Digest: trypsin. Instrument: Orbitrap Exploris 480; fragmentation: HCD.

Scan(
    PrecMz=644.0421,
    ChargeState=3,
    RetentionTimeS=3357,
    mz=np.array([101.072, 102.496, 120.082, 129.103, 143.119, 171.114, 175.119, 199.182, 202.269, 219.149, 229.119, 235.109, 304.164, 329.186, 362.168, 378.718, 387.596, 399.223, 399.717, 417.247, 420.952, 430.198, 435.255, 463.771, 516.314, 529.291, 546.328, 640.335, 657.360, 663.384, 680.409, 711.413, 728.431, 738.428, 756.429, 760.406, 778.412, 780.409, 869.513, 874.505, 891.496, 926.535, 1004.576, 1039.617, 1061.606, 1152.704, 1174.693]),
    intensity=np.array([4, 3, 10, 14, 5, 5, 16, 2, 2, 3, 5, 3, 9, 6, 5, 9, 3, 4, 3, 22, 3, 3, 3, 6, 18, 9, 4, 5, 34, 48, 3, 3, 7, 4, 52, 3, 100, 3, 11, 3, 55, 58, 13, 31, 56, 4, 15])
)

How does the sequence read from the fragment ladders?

Precursor record: m/z 644.0421 | charge 3+ | neutral mass 1929.104 Da.

From a start of water plus a proton (19.018), the y ions read from the C-terminal end:
y1 175.119: +156.101 = R
y2 304.164: +129.045 = E
y3 417.247: +113.083 = L/I
y4 516.314: +99.067 = V
y5 663.384: +147.070 = F
y6 778.412: +115.028 = D
y7 891.496: +113.084 = L/I
y8 1004.576: +113.080 = L/I
y9 1061.606: +57.030 = G
y10 1174.693: +113.087 = L/I
Whole peptide (MH+) minus the last y ion: 755.42 = a gap that this step does not resolve

Start at 1.007 (a proton) and follow the b series from the N-terminus:
b(n) 657.360: +656.353 = a gap that this step does not resolve
b(n) 756.429: +99.069 = V
b(n) 869.513: +113.084 = L/I
b(n) 926.535: +57.022 = G
b(n) 1039.617: +113.082 = L/I
b(n) 1152.704: +113.087 = L/I

What the steps support is [656.353 Da]VLGLLDFVLER; they leave the rest open. L = Leu or Ile.

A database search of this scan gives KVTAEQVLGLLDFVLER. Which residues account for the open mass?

656.353: KVTAEQ, 656.349 by calculation
Calculated mass 1929.094 Da; observed 1929.104 Da.

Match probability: 99%
Peak labels:
y1: 175.119
y2: 304.164
y3: 417.247
y4: 516.314
y5: 663.384
y6: 778.412
y7: 891.496
y8: 1004.576
y9: 1061.606
y10: 1174.693
b6: 657.360
b6++: 329.186
b7: 756.429
b7++: 378.718
b8: 869.513
b8++: 435.255
b9: 926.535
b9++: 463.771
b10: 1039.617
b11: 1152.704
y6-H2O: 760.406
b6-NH3: 640.335
a7: 728.431
internal LG-CO: 143.119
internal LG: 171.114
internal LD: 229.119
internal GLLD: 399.223
internal TAEQ: 430.198
immonium Q: 101.072
immonium F: 120.082